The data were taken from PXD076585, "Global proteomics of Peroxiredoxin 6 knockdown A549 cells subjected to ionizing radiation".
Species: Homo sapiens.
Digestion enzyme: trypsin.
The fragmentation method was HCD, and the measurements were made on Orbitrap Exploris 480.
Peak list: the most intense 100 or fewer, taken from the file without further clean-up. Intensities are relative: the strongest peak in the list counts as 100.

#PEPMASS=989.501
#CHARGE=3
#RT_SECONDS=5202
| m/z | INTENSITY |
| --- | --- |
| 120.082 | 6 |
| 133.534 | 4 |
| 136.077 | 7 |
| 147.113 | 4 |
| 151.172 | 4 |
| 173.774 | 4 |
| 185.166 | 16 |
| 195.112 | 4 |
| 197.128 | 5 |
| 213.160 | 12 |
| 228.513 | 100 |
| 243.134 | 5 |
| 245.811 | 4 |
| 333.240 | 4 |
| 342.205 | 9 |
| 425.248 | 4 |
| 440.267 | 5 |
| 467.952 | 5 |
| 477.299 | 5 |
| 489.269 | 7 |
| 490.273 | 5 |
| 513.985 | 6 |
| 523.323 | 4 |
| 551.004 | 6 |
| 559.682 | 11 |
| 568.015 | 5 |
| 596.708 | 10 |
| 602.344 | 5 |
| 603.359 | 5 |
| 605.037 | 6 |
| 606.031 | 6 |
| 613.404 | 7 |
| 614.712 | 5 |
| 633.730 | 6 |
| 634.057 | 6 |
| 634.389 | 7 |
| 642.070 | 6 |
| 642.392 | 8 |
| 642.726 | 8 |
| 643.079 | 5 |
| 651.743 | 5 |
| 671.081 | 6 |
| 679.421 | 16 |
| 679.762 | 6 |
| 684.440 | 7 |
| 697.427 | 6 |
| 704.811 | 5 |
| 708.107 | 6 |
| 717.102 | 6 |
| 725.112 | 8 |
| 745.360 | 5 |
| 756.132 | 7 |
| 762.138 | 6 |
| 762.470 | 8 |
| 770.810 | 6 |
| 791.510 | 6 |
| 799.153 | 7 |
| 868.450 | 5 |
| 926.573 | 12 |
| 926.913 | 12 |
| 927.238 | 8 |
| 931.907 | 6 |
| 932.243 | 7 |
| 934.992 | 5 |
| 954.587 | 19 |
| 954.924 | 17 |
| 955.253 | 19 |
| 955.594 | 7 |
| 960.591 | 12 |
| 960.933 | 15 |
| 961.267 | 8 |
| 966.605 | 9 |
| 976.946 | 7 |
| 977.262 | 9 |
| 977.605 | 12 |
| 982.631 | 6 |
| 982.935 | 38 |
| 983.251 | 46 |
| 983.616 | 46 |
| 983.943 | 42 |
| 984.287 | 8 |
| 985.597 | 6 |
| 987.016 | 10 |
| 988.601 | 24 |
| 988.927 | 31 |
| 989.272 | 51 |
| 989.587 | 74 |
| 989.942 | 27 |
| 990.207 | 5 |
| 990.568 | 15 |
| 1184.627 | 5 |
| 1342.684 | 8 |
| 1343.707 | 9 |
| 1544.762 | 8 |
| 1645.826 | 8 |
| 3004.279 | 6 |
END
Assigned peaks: 185.166 a2, 213.160 b2, 342.205 b3, 1342.684 y13, 1645.826 y16, 1544.762 y15, 684.440 y6, 613.404 y5, 489.269 b4, 120.082 Imm-F, 1184.627 y11, 602.344 b5, 147.113 y1
Suggested sequence: IVEFLQSFDEITAMTGDGVNDAPALK[Carbamidomethyl]K (confidence 0.35)
Measured neutral mass: 2965.481 Da